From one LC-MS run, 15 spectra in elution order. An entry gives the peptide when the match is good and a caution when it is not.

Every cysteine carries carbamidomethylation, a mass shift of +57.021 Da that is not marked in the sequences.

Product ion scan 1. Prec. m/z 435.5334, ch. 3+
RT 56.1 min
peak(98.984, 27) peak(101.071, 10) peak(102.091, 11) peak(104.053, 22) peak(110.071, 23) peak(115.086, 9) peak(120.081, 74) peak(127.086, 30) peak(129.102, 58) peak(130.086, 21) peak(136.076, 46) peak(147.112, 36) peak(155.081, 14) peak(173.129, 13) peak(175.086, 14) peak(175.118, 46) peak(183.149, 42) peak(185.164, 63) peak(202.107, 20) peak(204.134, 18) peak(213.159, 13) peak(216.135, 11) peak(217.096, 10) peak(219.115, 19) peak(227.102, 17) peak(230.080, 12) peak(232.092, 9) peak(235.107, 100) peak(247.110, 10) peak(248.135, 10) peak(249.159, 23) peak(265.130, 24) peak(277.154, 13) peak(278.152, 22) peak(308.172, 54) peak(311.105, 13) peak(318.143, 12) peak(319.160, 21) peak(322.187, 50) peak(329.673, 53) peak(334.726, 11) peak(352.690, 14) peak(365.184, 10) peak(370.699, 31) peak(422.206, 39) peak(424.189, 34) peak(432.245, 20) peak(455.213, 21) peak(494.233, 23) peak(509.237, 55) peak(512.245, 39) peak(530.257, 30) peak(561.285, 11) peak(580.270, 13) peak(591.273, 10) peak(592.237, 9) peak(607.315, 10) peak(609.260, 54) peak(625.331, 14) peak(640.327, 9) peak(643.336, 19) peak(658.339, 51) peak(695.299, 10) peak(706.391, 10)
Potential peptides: {"LYM[Oxidation]VSDASGSMK": "99%"}
Source protein: Scinderin (Scin, Q60604)
Position in protein: 251-262
Order taken from the database: L1-Y2, V4-S5
Annotated peaks: 104.05 (Imm-M), 129.10 (y1-H2O), 130.09 (y1-NH3), 136.08 (Imm-Y), 147.11 (y1), 232.09 (int. SGS), 249.16 (a2), 277.15 (b2), 278.15 (y2), 365.18 (y3), 422.21 (y4), 424.19 (b3), 509.24 (y5), 580.27 (y6), 695.30 (y7)

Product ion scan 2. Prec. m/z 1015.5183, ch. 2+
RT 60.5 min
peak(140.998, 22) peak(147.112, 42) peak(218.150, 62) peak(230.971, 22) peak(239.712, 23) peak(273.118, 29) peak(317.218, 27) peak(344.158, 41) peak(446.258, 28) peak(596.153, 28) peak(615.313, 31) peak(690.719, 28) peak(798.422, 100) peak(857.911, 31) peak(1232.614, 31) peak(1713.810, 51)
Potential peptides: {"SQGAIQGRPPYAASAEEVAK": "90%"}
Source protein: Constitutive coactivator of PPAR-gamma-like protein 1 (FAM120A, Q6A0A9)
Position in protein: 1008-1027
Order taken from the database: S1-G3, I5-R8, P9-E16
Annotated peaks: 147.11 (y1), 218.15 (y2), 273.12 (b3), 317.22 (y3), 344.16 (b4), 446.26 (y4), 798.42 (b8), 1232.61 (y12), 1713.81 (b17)

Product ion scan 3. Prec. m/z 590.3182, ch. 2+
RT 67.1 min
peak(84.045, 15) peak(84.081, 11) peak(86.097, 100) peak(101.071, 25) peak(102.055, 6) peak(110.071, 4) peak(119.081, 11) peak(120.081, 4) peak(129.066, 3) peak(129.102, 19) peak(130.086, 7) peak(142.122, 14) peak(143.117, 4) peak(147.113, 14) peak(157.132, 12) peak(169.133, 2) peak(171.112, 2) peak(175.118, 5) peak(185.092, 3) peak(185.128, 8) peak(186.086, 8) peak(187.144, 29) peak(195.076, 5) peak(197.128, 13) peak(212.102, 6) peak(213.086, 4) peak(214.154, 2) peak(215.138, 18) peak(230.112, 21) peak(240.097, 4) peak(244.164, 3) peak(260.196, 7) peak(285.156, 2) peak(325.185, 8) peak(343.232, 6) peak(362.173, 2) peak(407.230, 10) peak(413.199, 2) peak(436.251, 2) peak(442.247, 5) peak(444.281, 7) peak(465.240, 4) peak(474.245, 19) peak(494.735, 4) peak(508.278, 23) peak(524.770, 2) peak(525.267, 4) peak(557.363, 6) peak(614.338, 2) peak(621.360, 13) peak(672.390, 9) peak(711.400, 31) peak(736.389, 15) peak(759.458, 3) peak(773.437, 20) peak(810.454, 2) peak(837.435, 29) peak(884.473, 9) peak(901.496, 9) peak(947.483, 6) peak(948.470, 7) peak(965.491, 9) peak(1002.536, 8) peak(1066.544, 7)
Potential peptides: {"ITQTDLTM[Oxidation]LK": "99%"}
Source protein: Serine/threonine-protein kinase tousled-like 1 (Tlk1, Q8C0V0)
Position in protein: 211-220
Order taken from the database: none
Annotated peaks: 84.05 (Imm-Q-NH3), 84.08 (Imm-K-NH3), 86.10 (Imm-L/I), 101.07 (Imm-Q), 129.10 (y1-H2O), 130.09 (y1-NH3), 147.11 (y1), 187.14 (a2), 197.13 (b2-H2O), 212.10 (int. TQ-H2O), 215.14 (b2), 230.11 (int. TQ), 260.20 (y2), 325.19 (b3-H2O), 343.23 (y3-CH4SO), 362.17 (int. LTM[Oxidation]), 407.23 (y3), 444.28 (y4-CH4SO), 474.25 (y8-H2O++), 508.28 (y4), 524.77 (y9-H2O++), 557.36 (y5-CH4SO), 621.36 (y5), 672.39 (y6-CH4SO), 736.39 (y6), 773.44 (y7-CH4SO), 837.44 (y7), 901.50 (y8-CH4SO), 947.48 (y8-H2O), 948.47 (y8-NH3), 965.49 (y8), 1002.54 (y9-CH4SO), 1066.54 (y9)

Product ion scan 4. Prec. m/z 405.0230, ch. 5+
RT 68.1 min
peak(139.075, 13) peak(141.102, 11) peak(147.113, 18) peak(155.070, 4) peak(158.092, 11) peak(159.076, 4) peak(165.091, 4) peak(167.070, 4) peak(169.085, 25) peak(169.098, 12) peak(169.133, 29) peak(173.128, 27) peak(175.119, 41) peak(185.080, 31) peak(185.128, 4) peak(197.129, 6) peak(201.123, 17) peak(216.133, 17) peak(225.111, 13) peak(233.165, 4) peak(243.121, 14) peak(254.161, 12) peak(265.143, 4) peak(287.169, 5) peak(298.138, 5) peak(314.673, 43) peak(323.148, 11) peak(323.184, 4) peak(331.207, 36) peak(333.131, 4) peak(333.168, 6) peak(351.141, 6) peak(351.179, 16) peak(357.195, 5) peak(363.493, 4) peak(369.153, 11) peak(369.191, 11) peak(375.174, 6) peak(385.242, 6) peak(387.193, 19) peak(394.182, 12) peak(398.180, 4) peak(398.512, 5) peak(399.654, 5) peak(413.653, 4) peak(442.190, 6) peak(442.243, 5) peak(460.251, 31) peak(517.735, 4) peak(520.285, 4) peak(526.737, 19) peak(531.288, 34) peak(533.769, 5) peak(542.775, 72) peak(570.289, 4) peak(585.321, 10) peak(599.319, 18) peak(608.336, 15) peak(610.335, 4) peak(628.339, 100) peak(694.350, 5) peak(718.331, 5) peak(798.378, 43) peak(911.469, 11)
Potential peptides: {"ASKPMKPAASDLPVPAEGVR": "90%"}
Source protein: Caldesmon 1 (Cald1, E9QA15)
Position in protein: 666-685
Order taken from the database: A1-S2, P4-D11, P13-V14, G18-V19
Annotated peaks: 141.10 (int. PA-CO), 158.09 (y1-NH3), 159.08 (b2), 169.10 (int. PA), 169.13 (int. PV-CO), 175.12 (y1), 197.13 (int. PV), 216.13 (int. SK), 287.17 (b3), 298.14 (int. PAE), 314.67 (y6++), 331.21 (y3), 357.20 (int. KPM), 442.19 (int. PAASD), 442.24 (y4-H2O), 460.25 (y4), 531.29 (y5), 533.77 (b11-H2O++), 542.78 (b11++), 599.32 (b12++), 610.34 (y6-H2O), 628.34 (y6)

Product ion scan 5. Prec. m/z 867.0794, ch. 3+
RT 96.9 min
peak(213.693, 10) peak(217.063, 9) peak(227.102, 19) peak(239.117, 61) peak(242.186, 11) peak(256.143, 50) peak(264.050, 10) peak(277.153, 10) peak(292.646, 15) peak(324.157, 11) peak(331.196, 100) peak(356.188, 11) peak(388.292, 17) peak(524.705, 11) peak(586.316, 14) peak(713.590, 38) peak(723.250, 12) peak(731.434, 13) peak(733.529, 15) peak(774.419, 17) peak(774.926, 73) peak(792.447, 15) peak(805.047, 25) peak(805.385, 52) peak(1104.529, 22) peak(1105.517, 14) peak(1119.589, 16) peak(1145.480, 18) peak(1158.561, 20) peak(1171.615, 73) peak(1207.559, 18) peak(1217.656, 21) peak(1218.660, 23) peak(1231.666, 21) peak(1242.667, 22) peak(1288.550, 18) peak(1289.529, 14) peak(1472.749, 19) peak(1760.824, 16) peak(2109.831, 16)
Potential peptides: {"WPPEDDVCKTEAPEDVDLDLKK": "90%"}
Source protein: LIM domain and actin-binding protein 1 (Lima1, Q9ERG0)
Position in protein: 554-575
Order taken from the database: W1-P2, P3-K9, T10-E11, P13-V16, D17-D19, L20-K22
Annotated peaks: 256.14 (a2), 324.16 (int. PPE), 388.29 (y3), 586.32 (y10++), 731.43 (y6), 1158.56 (y20++), 1171.62 (y10), 1242.67 (y11), 1472.75 (y13)

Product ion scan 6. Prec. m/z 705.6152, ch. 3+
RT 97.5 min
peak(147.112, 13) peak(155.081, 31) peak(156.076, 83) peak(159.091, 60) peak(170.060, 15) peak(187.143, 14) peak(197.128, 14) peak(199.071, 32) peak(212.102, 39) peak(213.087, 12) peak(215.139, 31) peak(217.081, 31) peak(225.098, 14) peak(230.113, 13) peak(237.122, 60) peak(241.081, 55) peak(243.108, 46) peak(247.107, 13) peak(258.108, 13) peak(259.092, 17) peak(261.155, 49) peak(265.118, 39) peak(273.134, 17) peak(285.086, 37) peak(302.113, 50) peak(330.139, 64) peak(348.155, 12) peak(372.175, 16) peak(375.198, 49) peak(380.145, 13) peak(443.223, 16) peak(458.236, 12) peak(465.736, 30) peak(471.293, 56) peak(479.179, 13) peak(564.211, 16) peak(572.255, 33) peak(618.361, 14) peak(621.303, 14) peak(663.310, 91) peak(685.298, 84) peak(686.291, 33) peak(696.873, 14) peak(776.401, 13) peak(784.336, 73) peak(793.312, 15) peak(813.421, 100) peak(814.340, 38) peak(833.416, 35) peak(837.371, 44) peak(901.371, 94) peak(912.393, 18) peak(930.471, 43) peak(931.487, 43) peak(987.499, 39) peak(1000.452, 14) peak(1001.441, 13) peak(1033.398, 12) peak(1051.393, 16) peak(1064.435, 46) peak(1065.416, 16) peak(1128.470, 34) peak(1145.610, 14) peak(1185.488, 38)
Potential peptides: {"WDFDTQEEYSEYM[Oxidation]NNK": "99%"}
Source protein: Protein Red (Ik, Q9Z1M8)
Position in protein: 481-496
Order taken from the database: W1-D2, F3-D4, T5-Q6, Y12-M13
Annotated peaks: 147.11 (y1), 159.09 (Imm-W), 261.16 (y2), 302.11 (b2), 375.20 (y3), 380.15 (int. EYS), 458.24 (y4-CH4SO), 479.18 (int. DFDT), 564.21 (b4), 685.30 (y5), 793.31 (b6), 814.34 (y6), 837.37 (y7-CH4SO), 901.37 (y7), 1033.40 (b8-H2O), 1051.39 (b8), 1064.44 (y8)

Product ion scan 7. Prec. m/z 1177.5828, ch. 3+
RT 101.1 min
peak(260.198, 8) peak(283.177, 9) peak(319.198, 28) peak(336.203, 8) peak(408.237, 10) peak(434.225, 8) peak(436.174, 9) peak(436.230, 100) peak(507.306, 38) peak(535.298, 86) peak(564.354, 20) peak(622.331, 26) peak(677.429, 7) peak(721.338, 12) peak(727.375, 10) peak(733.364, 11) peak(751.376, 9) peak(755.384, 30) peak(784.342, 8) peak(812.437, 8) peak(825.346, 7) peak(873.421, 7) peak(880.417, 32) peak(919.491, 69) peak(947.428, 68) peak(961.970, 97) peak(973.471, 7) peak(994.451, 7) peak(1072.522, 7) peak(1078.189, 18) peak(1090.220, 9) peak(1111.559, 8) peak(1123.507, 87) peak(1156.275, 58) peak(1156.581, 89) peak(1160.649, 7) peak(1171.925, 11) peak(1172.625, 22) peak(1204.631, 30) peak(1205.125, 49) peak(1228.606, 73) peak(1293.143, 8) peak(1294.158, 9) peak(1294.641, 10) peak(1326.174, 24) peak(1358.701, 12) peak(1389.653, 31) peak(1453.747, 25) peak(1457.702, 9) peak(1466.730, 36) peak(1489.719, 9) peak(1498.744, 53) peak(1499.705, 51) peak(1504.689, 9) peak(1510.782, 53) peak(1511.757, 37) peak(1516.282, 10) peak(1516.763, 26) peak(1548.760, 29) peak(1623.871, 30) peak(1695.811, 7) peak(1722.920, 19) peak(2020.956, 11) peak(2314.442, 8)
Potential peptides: {"AQVHVSEEGGEPEAM[Oxidation]LQVLGPKPALPEGTEDTAK": "99%"}
Source protein: Gelsolin (Gsn, P13020)
Position in protein: 254-287
Order taken from the database: A1-V3, P12-M15, L16-Q17, P21-K22, P23-L25, P26-E27, G28-E30, T32-K34
Annotated peaks: 283.18 (int. GPK), 319.20 (y3), 336.20 (int. VHV), 408.24 (a4), 434.23 (y4), 436.23 (b4), 507.31 (a5), 535.30 (b5), 622.33 (b6), 721.34 (y7), 727.38 (y14++), 733.36 (b7-H2O), 751.38 (b7), 784.34 (b15++), 812.44 (y16++), 880.42 (b8), 947.43 (y9), 994.45 (b10), 1078.19 (y31+++), 1123.51 (b11), 1171.93 (prec-NH3+++), 1172.63 (y23-CH4SO++), 1204.63 (y23++), 1205.13 (y23++ M+1), 1228.61 (y12), 1326.17 (y26++), 1453.75 (y14), 1466.73 (y29-CH4SO++), 1489.72 (y29-H2O++), 1498.74 (y29++), 1510.78 (y15), 1623.87 (y16), 1722.92 (y17), 2020.96 (b19)

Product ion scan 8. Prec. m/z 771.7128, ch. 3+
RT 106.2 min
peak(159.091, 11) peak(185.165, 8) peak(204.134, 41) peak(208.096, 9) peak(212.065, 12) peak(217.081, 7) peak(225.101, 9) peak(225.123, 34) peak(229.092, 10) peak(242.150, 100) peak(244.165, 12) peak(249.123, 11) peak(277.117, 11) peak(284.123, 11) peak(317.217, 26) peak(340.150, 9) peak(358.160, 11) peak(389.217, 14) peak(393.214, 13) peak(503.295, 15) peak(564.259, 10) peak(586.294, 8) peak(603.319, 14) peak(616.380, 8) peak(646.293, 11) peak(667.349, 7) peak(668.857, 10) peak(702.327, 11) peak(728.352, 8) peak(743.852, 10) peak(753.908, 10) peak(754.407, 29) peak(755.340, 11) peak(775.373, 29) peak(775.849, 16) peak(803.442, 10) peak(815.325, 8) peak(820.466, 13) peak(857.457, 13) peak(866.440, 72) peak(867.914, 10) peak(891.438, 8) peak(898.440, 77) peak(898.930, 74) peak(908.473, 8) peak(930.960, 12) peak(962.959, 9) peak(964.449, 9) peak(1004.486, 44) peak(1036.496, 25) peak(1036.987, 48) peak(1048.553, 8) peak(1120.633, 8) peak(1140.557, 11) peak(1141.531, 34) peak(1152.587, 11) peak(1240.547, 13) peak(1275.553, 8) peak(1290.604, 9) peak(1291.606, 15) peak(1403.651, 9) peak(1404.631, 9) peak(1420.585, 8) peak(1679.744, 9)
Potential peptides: {"LQFEPAGRPESPGDYYLM[Oxidation]VK": "90%"}
Source protein: Exonuclease 3'-5' domain-containing protein 2 (Exd2, Q8VEG4)
Position in protein: 426-445
Order taken from the database: L1-Q2, P5-P12, G13-L17, M18-K20
Annotated peaks: 225.12 (b2-NH3), 242.15 (b2), 389.22 (b3), 393.21 (y3), 866.44 (y16-CH4SO++), 898.44 (y16++), 930.96 (y17-CH4SO++), 962.96 (y17++), 1004.49 (y8), 1036.50 (y18++)

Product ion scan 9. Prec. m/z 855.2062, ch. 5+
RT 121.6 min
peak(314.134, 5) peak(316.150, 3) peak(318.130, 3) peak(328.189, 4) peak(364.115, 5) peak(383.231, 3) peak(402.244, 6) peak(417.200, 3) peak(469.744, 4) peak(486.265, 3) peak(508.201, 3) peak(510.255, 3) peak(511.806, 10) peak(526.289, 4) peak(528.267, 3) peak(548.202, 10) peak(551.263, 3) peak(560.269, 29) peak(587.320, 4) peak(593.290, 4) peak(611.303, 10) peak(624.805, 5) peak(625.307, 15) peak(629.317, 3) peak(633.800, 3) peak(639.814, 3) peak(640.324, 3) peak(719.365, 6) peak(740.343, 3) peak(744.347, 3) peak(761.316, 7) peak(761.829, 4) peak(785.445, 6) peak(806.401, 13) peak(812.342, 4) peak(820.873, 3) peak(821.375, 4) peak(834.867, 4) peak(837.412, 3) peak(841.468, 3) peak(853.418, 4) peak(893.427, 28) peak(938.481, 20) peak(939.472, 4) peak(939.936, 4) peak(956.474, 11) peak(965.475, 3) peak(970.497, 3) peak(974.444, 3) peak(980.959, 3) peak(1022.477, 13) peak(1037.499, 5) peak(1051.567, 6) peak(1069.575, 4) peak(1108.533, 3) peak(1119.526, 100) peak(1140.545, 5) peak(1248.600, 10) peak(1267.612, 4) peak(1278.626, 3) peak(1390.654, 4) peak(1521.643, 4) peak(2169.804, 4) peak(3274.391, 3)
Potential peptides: {"VVEPSETLTIVSETPTEVHPEPSPSTM[Oxidation]DFPESSTTDVQR": "90%"}
Source protein: Protein SON (Son, Q9QX47)
Position in protein: 295-333
Order taken from the database: V1-E3, P4-I10, V11-P24, S25-D28, T34-D36, V37-R39
Annotated peaks: 314.13 (int. EPS), 316.15 (int. VSE), 318.13 (int. SET), 328.19 (b3), 364.12 (int. TM[Oxidation]D), 402.24 (y3), 417.20 (int. VSET), 528.27 (int. PSETL), 548.20 (int. PSTM[Oxidation]D), 551.26 (y10-H2O++), 560.27 (y10++), 624.81 (y11-H2O++), 629.32 (int. PSETLT), 633.80 (y11++), 719.37 (y6), 806.40 (y7), 893.43 (y8), 938.48 (b9-H2O), 1022.48 (y9), 1051.57 (b10-H2O), 1069.58 (b10), 1119.53 (y10), 1248.60 (y11-H2O), 1278.63 (b24++)

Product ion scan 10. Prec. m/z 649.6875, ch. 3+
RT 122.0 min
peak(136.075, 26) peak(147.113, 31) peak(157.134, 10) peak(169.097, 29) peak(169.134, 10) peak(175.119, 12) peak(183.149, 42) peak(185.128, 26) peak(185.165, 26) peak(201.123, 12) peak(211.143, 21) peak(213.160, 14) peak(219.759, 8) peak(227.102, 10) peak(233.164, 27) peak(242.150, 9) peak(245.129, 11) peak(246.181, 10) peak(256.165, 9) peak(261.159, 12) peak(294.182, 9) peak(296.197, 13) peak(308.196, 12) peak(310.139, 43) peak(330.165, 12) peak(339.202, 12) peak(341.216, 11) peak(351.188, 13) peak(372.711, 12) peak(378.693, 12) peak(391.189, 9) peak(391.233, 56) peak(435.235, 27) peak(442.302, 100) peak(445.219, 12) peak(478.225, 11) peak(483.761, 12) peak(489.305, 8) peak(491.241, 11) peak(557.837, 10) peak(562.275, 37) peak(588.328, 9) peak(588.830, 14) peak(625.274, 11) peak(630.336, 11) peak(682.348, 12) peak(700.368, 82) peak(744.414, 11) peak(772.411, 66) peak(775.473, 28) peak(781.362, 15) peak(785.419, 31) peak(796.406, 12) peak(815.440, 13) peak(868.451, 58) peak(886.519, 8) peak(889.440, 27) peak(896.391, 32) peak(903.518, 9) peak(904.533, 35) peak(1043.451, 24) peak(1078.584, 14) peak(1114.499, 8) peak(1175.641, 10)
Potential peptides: {"APAHGQPLPPLPAPPDPFK": "99%"}
Order taken from the database: A1-P2, A3-Q6, P14-D16
Annotated peaks: 147.11 (y1), 169.10 (b2), 294.18 (y2), 308.20 (int. PLP), 310.14 (int. PPD), 330.17 (b7++), 339.20 (int. QPL), 391.23 (y3), 435.24 (b9++), 478.23 (int. PAPPD), 483.76 (b10++), 562.28 (b6), 588.33 (y11++), 588.83 (b12++), 682.35 (y6-H2O), 700.37 (y6), 744.41 (a8), 772.41 (b8), 868.45 (y8), 1078.58 (y10), 1175.64 (y11)

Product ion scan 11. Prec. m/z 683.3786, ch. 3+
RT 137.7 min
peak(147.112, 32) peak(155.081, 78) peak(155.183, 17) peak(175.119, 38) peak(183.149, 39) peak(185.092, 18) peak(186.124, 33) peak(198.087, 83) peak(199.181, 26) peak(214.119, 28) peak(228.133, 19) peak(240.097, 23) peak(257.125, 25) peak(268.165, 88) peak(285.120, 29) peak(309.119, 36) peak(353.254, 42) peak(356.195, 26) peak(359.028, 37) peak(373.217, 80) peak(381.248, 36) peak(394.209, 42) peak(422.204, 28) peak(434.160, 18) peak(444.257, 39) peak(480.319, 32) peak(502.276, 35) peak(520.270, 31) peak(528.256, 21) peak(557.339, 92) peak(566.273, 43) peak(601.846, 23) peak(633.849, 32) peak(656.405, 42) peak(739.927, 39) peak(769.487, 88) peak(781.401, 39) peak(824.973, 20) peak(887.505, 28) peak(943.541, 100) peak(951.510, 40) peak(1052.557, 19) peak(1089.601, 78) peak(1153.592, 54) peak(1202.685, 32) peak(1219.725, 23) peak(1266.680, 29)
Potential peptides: {"GASSPGILVLTTGLSKPFM[Oxidation]R": "90%"}
Source protein: Rho guanine nucleotide exchange factor 7 (Arhgef7, Q9ES28)
Position in protein: 369-388
Order taken from the database: G1-P5, G6-I7, L8-V9, G13-L14, S15-K16, P17-M19
Annotated peaks: 175.12 (y1), 198.09 (b3-H2O), 268.17 (int. PGI), 285.12 (b4-H2O), 381.25 (int. PGIL), 480.32 (int. PGILV), 502.28 (y4-CH4SO), 566.27 (y4), 601.85 (y11-CH4SO++), 633.85 (y11++), 739.93 (y13++), 781.40 (y6), 824.97 (y15++), 887.51 (y8-CH4SO), 951.51 (y8), 1052.56 (y9), 1089.60 (y10-CH4SO), 1153.59 (y10), 1202.69 (y11-CH4SO), 1266.68 (y11)

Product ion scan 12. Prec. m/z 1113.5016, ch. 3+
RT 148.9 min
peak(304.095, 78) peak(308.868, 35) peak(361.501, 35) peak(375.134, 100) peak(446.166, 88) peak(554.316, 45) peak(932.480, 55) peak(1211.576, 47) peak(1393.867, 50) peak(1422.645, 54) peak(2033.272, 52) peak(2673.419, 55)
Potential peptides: {"[Acetyl]-M[Oxidation]NAAASSYPM[Oxidation]ASLYVGDLHSDVTEAMLYEK": "55%"}
Annotated peaks: 304.10 (b2), 375.13 (b3), 446.17 (b4), 1422.65 (y12)

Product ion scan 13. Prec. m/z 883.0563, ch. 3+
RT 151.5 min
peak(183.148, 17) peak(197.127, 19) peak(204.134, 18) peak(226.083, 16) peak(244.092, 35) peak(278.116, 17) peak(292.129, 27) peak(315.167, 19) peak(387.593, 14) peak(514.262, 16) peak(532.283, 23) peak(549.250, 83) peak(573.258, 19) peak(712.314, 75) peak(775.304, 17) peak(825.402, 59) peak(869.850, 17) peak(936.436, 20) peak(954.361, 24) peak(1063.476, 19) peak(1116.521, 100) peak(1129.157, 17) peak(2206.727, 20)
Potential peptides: {"NESCSVNYTTDFIYQLYSEEGK": "90%"}
Source protein: ATP-dependent 6-phosphofructokinase, platelet type (Pfkp, Q9WUA3)
Position in protein: 637-658
Order taken from the database: N1-E2, S3-Y8, T9-I13, Y14-Q15, S18-E20, G21-K22
Annotated peaks: 204.13 (y2), 226.08 (b2-H2O), 244.09 (b2), 292.13 (int. YQ), 315.17 (y3-H2O), 549.25 (y5), 712.31 (y6), 825.40 (y7), 936.44 (y8-NH3), 954.36 (b8), 1116.52 (y9)

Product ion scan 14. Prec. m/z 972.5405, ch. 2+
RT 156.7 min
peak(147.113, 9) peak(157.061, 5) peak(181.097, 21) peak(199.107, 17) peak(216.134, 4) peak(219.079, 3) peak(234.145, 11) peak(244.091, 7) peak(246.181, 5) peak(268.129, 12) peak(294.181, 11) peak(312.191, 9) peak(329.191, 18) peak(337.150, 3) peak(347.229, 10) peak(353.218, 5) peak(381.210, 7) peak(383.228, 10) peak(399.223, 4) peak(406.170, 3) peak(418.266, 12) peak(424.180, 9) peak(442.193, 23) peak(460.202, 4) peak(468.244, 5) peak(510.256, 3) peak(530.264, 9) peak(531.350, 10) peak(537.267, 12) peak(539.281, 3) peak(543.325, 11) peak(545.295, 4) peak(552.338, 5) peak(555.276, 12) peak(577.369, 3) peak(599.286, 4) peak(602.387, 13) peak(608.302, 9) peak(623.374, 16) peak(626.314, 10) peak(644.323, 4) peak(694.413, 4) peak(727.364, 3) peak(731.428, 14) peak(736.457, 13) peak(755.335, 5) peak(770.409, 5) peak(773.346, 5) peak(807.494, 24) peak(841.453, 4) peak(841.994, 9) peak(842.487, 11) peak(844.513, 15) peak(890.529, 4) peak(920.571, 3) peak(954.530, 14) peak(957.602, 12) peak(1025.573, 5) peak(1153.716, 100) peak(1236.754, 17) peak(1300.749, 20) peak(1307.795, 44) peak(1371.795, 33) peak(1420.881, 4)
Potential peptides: {"SSSPTIAM[Oxidation]PVLLEALALSK": "99%"}
Source protein: Anaphase-promoting complex subunit 5 (Anapc5, Q8BTZ4)
Position in protein: 579-597
Order taken from the database: P4-T5, P9-V10
Annotated peaks: 147.11 (y1), 157.06 (b2-H2O), 181.10 (int. PT-H2O), 199.11 (int. PT), 216.13 (y2-H2O), 219.08 (int. AM[Oxidation]), 234.15 (y2), 244.09 (b3-H2O), 294.18 (int. PTI-H2O), 312.19 (int. PTI), 347.23 (y3), 383.23 (int. PTIA), 399.22 (int. SPTI), 418.27 (y4), 442.19 (b5-H2O), 460.20 (b5), 530.26 (int. PTIAM[Oxidation]), 531.35 (y5), 552.34 (int. PVLLE), 555.28 (b6-H2O), 577.37 (y11++), 602.39 (y6), 623.37 (int. PVLLEA), 626.31 (b7-H2O), 644.32 (b7), 727.36 (b8-CH4SO), 731.43 (y7), 773.35 (b8-H2O), 841.99 (y16++), 844.51 (y8), 957.60 (y9), 1153.72 (y11), 1236.75 (y12-CH4SO), 1300.75 (y12), 1307.80 (y13-CH4SO), 1371.80 (y13), 1420.88 (y14-CH4SO)

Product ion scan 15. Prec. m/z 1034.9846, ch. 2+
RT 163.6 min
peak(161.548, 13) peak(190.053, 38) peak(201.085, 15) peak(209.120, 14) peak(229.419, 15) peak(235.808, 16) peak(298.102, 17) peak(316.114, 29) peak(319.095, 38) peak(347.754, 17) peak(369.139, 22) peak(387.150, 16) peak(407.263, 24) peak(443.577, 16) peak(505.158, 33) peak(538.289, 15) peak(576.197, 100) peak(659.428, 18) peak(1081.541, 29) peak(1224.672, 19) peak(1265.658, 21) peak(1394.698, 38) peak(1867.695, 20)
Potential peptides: {"[Acetyl]-M[Oxidation]EGEAVEAIVEESETFIK": "90%"}
Source protein: Transcriptional repressor CTCF (Ctcf, Q61164)
Position in protein: 1-18
Order taken from the database: G3-E4, A8-I9, V10-T15, F16-K18
Annotated peaks: 190.05 (b1), 201.09 (int. EA), 298.10 (int. EGE-H2O), 316.11 (int. EGE), 319.10 (b2), 387.15 (int. EGEA), 407.26 (y3), 505.16 (b4), 576.20 (b5), 1081.54 (y9), 1265.66 (y11), 1394.70 (y12)

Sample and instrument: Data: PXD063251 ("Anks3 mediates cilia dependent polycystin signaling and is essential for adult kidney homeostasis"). The analysed material came from Mus musculus. The study asks how Anks3 mediates cilia-dependent polycystin signaling in the kidney. Anks3 was immunoprecipitated from primary kidney cell cultures of an inducible Pkd1 conditional mouse line, with (Pkd1 knockout) or without (wild type) in vitro doxycycline induction, three mice each. The Anks3 interactors and phosphorylation changes were compared by label-free proteomics. Sample conditions: strain: Pkd1 flox/flox; Pax8rtTA; TetOCre; material: primary kidney cell culture; extract: anti-Anks3 immunoprecipitate, 75 kDa gel band. For digestion, trypsin was used. The instrument was Q Exactive Plus.